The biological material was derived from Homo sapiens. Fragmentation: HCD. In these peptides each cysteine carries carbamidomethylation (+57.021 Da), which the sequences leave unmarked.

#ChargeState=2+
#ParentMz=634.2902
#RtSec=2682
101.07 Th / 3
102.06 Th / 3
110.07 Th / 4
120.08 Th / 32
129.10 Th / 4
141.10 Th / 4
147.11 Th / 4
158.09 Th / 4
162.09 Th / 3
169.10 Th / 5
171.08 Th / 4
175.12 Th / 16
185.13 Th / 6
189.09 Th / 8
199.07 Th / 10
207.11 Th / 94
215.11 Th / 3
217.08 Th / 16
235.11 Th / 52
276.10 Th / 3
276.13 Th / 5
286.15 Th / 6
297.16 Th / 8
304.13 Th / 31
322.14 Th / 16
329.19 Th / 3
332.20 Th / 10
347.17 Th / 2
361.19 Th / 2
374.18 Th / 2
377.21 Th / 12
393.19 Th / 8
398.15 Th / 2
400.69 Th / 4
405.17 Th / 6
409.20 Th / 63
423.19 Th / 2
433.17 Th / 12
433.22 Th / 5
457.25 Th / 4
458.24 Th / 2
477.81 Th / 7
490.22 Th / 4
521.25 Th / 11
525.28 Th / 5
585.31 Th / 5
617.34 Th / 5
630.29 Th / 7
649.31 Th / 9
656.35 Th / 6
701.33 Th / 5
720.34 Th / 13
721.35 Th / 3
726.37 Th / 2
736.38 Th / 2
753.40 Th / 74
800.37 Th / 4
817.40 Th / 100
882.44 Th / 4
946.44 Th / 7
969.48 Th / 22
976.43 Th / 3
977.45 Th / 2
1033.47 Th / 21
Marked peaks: y1 = 175.12 | y3 = 393.19 | y4 = 521.25 | y5 = 649.31 | y6 = 720.34 | y7 = 817.40 | y7²⁺ = 409.20 | y9 = 1033.47 | b2 = 235.11 | b3 = 322.14 | y1-NH3 = 158.09 | y3-CH4SO = 329.19 | y4-CH4SO = 457.25 | y5-CH4SO = 585.31 | y6-CH4SO = 656.35 | y7-CH4SO = 753.40 | y7-NH3 = 800.37 | y7-CH4SO²⁺ = 377.21 | y7-NH3²⁺ = 400.69 | y8-CH4SO = 882.44 | y9-CH4SO = 969.48 | b3-H2O = 304.13 | b4-H2O = 433.17 | a2 = 207.11 | internal PA-CO = 141.10 | internal PA = 169.10 | internal SE-CO = 189.09 | internal SE-H2O = 199.07 | internal SE = 217.08 | internal PAQ = 297.16 | Q immonium = 101.07 | E immonium = 102.06 | F immonium = 120.08
ID: SFSEPAQQAM(ox)R (confidence 99%)
PTMs: oxidation on M10 | Chemical formula: C52H82N16O19S | Calculated mass: 1266.5663 Da | Error: -0.3 ppm | Backbone bonds with an ion: 8 of 10 | Order not shown by the fragments: S1-F2, A9-M10